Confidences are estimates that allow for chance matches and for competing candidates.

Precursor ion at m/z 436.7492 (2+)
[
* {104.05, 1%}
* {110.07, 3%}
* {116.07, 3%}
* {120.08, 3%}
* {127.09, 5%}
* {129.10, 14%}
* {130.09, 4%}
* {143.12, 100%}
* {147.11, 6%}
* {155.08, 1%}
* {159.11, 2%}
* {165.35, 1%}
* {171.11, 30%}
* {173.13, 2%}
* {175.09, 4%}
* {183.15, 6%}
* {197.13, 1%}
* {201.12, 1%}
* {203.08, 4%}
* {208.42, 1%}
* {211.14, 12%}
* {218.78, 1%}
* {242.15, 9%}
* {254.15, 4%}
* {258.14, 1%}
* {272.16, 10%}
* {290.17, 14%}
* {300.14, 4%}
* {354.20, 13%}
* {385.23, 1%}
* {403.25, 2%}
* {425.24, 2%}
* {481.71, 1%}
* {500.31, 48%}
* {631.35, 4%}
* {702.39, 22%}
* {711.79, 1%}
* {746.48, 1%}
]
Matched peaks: y1 (147.11); y2 (290.17); y3 (403.25); y4 (500.31); y5 (631.35); y6 (702.39); b2 (171.11); b3 (242.15); y1-H2O (129.10); y1-NH3 (130.09); y2-H2O (272.16); a2 (143.12); internal AM-CO (175.09); internal PL-CO (183.15); internal AM (203.08); internal PL (211.14); internal AMP (300.14); internal PLE(+14.02) (354.20); immonium M (104.05)
Call: AVAMPLE(+14.02)K
Confidence: strong
Elemental formula: C39H69N9O11S
Matched intensity: 89%
Cleavages seen: 6 of 7
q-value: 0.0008
Protein match: NADH dehydrogenase-like protein YjlD (yjlD, P80861)
Residues: 59-66
Precursor neutral mass: 871.484 Da
Order not fixed by the main ion series: A1-V2

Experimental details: Sample source (organism): Bacillus subtilis subsp. subtilis str. 168. Recorded for this sample: strain: 168. Digestion protease: trypsin. Measured on Q Exactive.